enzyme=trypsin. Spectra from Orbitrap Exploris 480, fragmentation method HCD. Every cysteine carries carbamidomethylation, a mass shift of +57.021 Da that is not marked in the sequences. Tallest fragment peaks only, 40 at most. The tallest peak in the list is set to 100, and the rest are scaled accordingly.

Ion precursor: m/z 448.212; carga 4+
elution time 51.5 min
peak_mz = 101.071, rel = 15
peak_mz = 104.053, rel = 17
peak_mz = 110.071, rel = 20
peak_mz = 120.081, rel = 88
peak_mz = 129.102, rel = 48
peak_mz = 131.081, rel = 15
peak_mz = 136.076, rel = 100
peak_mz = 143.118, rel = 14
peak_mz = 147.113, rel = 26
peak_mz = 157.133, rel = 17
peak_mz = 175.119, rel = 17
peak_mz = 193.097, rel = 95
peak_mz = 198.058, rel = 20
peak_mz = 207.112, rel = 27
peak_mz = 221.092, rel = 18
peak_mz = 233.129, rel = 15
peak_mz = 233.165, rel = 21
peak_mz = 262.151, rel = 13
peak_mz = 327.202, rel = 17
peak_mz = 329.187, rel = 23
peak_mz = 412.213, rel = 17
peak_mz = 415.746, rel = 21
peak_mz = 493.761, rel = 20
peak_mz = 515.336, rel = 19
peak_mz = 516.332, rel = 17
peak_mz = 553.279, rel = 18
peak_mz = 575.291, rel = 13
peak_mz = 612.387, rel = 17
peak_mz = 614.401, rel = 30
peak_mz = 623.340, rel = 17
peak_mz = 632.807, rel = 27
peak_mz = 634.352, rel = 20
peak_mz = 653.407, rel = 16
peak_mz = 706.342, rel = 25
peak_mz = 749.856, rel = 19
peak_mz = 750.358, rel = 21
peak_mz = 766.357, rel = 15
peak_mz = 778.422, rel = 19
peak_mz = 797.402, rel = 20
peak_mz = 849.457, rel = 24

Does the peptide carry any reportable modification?
No, none.

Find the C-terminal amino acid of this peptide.
Lysine, written K.

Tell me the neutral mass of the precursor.
It is 1788.819 Da, since (m/z − 1.00728) × 4 gives that value.

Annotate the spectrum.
{"y1 +K": 147.11, "y7": 778.42, "y8 +A": 849.46, "y9(2+) +H": 493.76, "y10(2+) +Y": 575.29, "y11(2+) +D": 632.81, "y12(2+) +F": 706.34, "y13(2+) +S": 749.86, "b2 +GY": 221.09, "y1-H2O": 129.10, "a2": 193.10, "imm(H)": 110.07, "imm(F)": 120.08, "imm(Y)": 136.08, "y13(2+) M+1": 750.36}

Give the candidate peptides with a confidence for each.
1. GYASFDYHASGFRPSK	99%